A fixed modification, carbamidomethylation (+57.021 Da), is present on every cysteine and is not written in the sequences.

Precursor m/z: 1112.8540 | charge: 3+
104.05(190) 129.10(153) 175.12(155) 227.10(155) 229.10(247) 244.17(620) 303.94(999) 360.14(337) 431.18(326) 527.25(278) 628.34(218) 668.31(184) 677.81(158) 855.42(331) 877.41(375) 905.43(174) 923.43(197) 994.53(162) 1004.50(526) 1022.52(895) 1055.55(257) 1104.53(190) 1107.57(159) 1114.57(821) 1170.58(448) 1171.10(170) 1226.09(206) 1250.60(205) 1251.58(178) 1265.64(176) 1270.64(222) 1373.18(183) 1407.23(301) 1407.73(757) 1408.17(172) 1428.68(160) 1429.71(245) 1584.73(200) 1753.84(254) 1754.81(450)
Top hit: LHEVDLDTVPMMAMPEEEVDSLAEYTFPK (confidence 0.90)
Modifications: none | Calculated monoisotopic mass: 3335.5288 Da | Mass error: +3.4 ppm | Explained intensity: 44% | Protein's organism: Mus musculus | Measured neutral mass: 3335.540 Da
Peaks accounted for: 104.05 = Imm-M, 129.10 = y1-H2O, 244.17 = y2, 360.14 = int PMM, 431.18 = int PMMA, 855.42 = y7, 877.41 = y15²⁺, 905.43 = b16²⁺, 923.43 = b8, 994.53 = a9, 1004.50 = b9-H2O, 1022.52 = b9, 1055.55 = y9, 1170.58 = y10, 1250.60 = b11, 1753.84 = y15

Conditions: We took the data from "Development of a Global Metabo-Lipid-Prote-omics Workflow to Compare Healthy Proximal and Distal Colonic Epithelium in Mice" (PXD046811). The biological source of the sample is Mus musculus. The sample: genotype: wild type; health: healthy. Protein cleavage by trypsin. Instrument: Q Exactive HF-X; fragmentation: HCD.